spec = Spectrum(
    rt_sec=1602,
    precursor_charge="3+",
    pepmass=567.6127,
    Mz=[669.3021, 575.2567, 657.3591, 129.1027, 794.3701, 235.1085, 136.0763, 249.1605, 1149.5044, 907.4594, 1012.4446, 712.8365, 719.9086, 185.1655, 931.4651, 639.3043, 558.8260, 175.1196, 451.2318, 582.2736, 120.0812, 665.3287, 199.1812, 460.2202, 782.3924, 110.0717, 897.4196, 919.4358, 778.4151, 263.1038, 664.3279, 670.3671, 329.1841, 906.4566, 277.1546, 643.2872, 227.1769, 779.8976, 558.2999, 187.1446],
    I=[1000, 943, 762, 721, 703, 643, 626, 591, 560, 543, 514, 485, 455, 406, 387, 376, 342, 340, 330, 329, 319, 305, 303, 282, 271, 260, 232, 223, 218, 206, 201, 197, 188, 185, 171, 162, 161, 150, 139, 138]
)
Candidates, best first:
#1 IYFKHDDISMFER - high
PTMs: none; Elemental formula: C78H113N19O22S; Monoisotopic mass: 1699.8028 Da; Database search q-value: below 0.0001; Source protein: UPF0288 protein MMP0154 (MMP0154, Q6M0W4); Organism: Methanococcus maripaludis; Residues the ladder does not order: F11-E12
Matched peaks: 175.1196 -> y1, 451.2318 -> y3, 582.2736 -> y4, 669.3021 -> y5, 782.3924 -> y6, 897.4196 -> y7, 1012.4446 -> y8, 1149.5044 -> y9, 575.2567 -> y9^2+, 639.3043 -> y10^2+, 712.8365 -> y11^2+, 794.3701 -> y12^2+, 277.1546 -> b2, 919.4358 -> b7, 460.2202 -> b7^2+, 249.1605 -> a2, 110.0717 -> immonium H, 120.0812 -> immonium F, 136.0763 -> immonium Y

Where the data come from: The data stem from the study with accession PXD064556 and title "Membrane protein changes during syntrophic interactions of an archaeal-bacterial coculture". Organisms in this study: Nitratidesulfovibrio vulgaris str. Hildenborough and Methanococcus maripaludis S2. Recorded for this sample: material: whole cells; medium: CCMA medium, anaerobic, 37 °C; time: stationary phase. The digest was prepared with trypsin. Data were collected with HCD fragmentation on Orbitrap Exploris 480.